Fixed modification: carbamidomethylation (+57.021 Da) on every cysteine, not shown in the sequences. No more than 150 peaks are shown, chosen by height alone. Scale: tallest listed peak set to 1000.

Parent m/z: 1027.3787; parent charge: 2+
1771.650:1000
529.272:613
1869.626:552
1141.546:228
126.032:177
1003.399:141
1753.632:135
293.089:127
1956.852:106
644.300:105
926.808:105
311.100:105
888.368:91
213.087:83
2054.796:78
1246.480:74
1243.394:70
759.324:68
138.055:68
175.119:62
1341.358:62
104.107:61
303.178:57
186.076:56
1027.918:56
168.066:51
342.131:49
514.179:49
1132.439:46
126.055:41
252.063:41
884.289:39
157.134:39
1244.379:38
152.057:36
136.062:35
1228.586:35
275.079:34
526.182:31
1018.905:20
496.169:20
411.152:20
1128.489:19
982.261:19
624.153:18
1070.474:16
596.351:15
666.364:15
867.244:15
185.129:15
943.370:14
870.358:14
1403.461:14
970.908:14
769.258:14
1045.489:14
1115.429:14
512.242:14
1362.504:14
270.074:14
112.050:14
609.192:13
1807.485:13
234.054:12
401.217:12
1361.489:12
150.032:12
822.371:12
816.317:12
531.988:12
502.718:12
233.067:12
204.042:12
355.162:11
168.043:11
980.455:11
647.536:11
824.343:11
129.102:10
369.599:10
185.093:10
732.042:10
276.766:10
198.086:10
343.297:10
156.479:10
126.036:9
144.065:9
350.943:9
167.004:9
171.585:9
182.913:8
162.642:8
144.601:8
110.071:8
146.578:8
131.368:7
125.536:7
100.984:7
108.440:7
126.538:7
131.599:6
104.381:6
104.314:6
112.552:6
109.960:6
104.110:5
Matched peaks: y1 +R = 175.119; y2 +Q = 303.178; y4 +PE = 529.272; y5 +D = 644.300; y6 +D = 759.324; y7 +E = 888.368; y8 +D = 1003.399; y9 +E = 1132.439; y10 +N = 1246.480; y15 = 1869.626; b2 +AL = 185.129; y4-17 = 512.242; y7-18 = 870.358; y15-98 = 1771.650; y15-17^2+ = 926.808; b8-98 = 824.343; a2 = 157.134; int(PD-28) = 185.093; int(PD) = 213.087; int(PDE) = 342.131; int(PEQ) = 355.162; int(PDES(+79.97)D) = 624.153
Peptide call: ALPDES(+79.97)DNEDEDDPEQR - 0.99
PTMs: phosphorylation on S6
Molecular formula: C77H117N22O42P
Calculated monoisotopic mass: 2052.7433 Da
Explained intensity: 57%
Cleavages seen: 10 of 16
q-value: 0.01

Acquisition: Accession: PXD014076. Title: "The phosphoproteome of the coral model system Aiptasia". The sample derives from Exaiptasia diaphana. Recorded for this sample: material: whole anemones; extract: TiO2 phosphopeptide enrichment after high pH fractionation. enzyme=trypsin. Fragment peaks have been charge-reduced to 1+ wherever their charge could be determined.